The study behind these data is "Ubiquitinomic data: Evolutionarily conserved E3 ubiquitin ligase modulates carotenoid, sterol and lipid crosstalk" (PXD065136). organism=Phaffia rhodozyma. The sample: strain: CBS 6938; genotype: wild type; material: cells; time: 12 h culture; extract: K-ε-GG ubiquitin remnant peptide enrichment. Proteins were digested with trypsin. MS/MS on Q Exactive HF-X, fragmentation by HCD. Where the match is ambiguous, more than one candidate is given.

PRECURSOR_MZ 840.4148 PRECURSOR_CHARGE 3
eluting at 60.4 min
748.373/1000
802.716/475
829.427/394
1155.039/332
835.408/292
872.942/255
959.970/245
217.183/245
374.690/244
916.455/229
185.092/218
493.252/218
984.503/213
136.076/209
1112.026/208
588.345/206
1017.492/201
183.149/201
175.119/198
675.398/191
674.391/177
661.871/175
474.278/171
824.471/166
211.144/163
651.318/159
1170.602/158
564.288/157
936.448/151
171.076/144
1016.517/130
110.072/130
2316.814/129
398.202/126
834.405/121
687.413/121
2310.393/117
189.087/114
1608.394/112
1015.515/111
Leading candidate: LPSSTDSSSPFGSVSVC[+57.0215]HVTSRPK (confidence 90%)
PTMs: carbamidomethylation on C17
Intensity explained: 42%
Bond coverage: 12 of 23
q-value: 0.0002
Source protein: Alpha-aminoadipate reductase (A0A0F7SEP1)
Precursor neutral mass: 2518.223 Da
Order not shown by the fragments: S3-T5, P10-V14, S15-V16, T20-K24
Fragment ions:
802.72 y23(3+)
829.43 y15(2+)
1155.04 y22(2+)
872.94 y16(2+)
959.97 y18(2+)
916.46 y17(2+)
984.50 y8
588.35 y5
1017.49 y19(2+)
183.15 a2
824.47 y7
211.14 b2
1170.60 y10
110.07 H immonium
834.41 precursor-H2O(3+)
687.41 y6